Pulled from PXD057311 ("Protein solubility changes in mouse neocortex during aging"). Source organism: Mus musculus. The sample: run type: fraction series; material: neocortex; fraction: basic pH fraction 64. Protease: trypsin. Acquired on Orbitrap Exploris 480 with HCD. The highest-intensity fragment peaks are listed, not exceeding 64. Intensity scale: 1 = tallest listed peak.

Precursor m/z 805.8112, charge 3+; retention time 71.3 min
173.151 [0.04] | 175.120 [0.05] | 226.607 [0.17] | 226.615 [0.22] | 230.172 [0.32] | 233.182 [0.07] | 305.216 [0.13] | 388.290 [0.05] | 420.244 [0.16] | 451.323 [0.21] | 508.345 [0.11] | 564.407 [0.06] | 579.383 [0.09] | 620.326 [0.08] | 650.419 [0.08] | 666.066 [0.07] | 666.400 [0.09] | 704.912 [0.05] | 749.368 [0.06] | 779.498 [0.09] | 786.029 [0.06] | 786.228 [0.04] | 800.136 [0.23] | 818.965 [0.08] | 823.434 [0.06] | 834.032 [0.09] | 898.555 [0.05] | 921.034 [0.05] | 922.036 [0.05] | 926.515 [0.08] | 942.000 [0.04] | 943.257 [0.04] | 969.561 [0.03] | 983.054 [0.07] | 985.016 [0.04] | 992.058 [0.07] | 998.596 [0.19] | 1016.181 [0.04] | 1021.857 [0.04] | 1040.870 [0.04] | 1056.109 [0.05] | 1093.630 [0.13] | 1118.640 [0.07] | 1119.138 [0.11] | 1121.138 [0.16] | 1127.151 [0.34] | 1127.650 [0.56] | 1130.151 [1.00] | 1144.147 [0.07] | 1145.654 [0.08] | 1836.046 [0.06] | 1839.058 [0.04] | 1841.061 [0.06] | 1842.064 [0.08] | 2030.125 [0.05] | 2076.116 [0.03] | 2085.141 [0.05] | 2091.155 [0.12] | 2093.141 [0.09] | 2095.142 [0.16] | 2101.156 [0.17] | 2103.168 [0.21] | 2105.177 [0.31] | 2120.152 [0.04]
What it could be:
- (tmtpro)-DAEEAK(tmtpro)RVESQLK(tmtpro) | 99%
Modified residues: a TMTpro tag on the N-terminus, a TMTpro tag on K6 and a TMTpro tag on K13 | Chemical formula: C86[13C]21H182N22[15N]6O33 | Precursor mass error: +6.9 ppm | Bond coverage: 7 of 12 | Protein match: Aspartate aminotransferase, mitochondrial (Got2, P05202) | Protein's organism: Mus musculus | Stretches of unproven order: A2-E3, A5-R7, V8-E9, S10-Q11
Peak annotations: 305.22: intact tag, 420.24: b1, 451.32: y1, 564.41: y2, 620.33: b3, 666.07: y12^3, 666.40: y12^3 iso1, 704.91: b7^2, 749.37: b4, 779.50: y4, 800.14: precursor-17^3, 818.97: b9^2, 834.03: y9^2, 898.56: y10^2, 926.52: b11^2, 983.05: b12^2, 998.60: y12^2